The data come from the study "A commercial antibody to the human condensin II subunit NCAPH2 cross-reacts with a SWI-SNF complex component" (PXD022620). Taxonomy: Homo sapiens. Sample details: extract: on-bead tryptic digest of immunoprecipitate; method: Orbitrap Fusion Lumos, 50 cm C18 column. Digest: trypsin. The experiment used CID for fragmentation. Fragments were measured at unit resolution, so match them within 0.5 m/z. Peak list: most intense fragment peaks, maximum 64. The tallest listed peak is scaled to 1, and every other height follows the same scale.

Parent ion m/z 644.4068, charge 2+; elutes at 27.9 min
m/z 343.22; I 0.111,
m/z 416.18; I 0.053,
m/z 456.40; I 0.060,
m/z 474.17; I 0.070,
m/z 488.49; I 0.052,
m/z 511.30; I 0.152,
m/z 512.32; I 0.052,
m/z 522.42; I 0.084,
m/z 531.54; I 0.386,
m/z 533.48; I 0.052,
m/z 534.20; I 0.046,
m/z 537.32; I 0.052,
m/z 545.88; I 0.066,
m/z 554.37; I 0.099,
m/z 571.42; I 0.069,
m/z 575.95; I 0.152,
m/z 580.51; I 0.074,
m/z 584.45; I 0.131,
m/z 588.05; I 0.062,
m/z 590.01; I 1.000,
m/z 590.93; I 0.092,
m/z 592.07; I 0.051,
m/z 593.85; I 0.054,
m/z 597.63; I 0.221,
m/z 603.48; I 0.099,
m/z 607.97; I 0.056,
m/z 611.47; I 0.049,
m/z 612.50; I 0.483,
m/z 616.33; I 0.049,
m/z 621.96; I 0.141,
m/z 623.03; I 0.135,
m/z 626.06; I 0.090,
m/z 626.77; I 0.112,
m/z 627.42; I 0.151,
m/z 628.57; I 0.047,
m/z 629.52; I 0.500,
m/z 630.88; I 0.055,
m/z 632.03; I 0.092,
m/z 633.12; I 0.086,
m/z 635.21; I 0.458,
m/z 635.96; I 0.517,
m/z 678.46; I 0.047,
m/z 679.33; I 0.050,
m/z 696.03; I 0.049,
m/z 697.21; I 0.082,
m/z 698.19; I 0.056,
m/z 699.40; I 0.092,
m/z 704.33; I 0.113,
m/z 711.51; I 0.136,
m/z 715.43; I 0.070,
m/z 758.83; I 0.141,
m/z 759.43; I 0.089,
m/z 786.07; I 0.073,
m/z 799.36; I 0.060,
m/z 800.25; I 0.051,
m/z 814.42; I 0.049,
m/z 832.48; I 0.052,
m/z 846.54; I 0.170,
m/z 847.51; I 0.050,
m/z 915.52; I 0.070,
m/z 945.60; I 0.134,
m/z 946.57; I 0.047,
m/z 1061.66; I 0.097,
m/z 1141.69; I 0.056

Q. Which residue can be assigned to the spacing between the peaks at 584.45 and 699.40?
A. The two peaks differ by 114.95; this matches aspartate (D), residue mass 115.03.

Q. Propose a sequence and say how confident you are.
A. LISKFDKLPVK
Reliability: 99%

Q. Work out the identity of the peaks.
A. y3 343.22, y4 456.40, y9^2 531.54, b5-H2O 571.42, y5 584.45, y10^2 588.05, precursor-H2O^2 635.21, y6 699.40, b6 704.33, b7-H2O 814.42, b7 832.48, y7 846.54, y7 isotope 847.51, b8 945.60, b8 isotope 946.57, y9 1061.66, b10 1141.69

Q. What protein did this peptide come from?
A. AT-rich interactive domain-containing protein 1A (ARID1A, O14497), residues 1805 to 1815.